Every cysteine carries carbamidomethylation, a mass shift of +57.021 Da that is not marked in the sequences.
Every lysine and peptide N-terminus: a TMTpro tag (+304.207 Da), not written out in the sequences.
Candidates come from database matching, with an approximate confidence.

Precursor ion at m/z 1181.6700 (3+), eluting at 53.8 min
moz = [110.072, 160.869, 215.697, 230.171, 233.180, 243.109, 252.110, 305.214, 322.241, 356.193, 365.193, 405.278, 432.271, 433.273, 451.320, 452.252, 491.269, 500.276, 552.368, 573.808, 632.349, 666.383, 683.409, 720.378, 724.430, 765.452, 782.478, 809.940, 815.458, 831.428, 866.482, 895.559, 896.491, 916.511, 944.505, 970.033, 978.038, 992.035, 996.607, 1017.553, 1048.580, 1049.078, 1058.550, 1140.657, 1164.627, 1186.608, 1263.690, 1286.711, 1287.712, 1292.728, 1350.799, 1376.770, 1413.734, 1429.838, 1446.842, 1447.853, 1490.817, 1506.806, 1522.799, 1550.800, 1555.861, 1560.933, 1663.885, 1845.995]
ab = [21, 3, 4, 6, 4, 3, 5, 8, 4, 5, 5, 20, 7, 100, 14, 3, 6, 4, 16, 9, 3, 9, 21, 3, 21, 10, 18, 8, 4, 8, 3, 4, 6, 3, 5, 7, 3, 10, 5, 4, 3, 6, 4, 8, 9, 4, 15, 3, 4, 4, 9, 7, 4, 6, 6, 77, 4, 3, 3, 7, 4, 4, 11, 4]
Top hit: QPPSTTTFVLNQINHLPPLGSTIVMTK
Probability correct: 99%
Alternative assignments: nothing close
PTMs: only the fixed ones
Monoisotopic mass: 3541.9828 Da
Error: +1.5 ppm
Matched intensity: 76%
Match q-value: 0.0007
Source protein: Protein strawberry notch homolog 1 (SBNO1, A3KN83)
Protein's organism: Homo sapiens
Residues whose order the peaks leave open: P2-T5, Q12-N14, P18-L19, G20-S21
What each peak is:
451.320 → y1
552.368 → y2
683.409 → y3
782.478 → y4
895.559 → y5
996.607 → y6
1140.657 → y8
1350.799 → y10
1447.853 → y11
724.430 → y11^2
1560.933 → y12
1555.861 → y26^2
433.273 → b1
815.458 → b5
916.511 → b6
1017.553 → b7
1164.627 → b8
1263.690 → b9
1376.770 → b10
1490.817 → b11
1845.995 → b14
992.035 → b15^2
1048.580 → b16^2
666.383 → y3-NH3
765.452 → y4-NH3
1429.838 → y11-H2O
405.278 → a1
243.109 → NQ internal
252.110 → NH internal
356.193 → LNQ internal
365.193 → INH internal
452.252 → PPLGS internal
110.072 → immonium H
305.214 → tag ion
1049.078 → b16^2+i

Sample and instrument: Organism(s): Homo sapiens. The sample: material: cells; health: childhood B cell precursor acute lymphoblastic leukemia; extract: soluble protein after heat treatment; fraction: 56. For digestion, trypsin was used. Instrument: Q Exactive HF; fragmentation: HCD.